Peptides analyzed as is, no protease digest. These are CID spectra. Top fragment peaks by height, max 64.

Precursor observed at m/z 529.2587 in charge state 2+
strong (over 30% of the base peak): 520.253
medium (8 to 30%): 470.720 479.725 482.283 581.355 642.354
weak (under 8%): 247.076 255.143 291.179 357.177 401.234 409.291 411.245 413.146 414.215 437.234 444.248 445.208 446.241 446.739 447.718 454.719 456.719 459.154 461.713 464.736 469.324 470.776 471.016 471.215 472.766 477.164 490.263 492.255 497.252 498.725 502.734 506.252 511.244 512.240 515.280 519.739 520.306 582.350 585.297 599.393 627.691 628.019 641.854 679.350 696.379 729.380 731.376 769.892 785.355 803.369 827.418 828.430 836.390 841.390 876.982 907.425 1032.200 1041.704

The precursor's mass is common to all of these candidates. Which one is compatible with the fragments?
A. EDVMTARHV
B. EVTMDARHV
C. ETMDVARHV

Candidate C.

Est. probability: 0.99
Ions assigned: 255.143 y2, 411.245 y3, 482.283 y4, 581.355 y5, 291.179 y5²⁺, 696.379 y6, 827.418 y7, 414.215 y7²⁺, 464.736 y8²⁺, 477.164 b4, 803.369 b7, 470.720 b8²⁺, 679.350 y6-NH3, 459.154 b4-H2O, 785.355 b7-H2O, 461.713 b8-H2O²⁺, 520.253 precursor-H2O²⁺, 247.076 internal-MD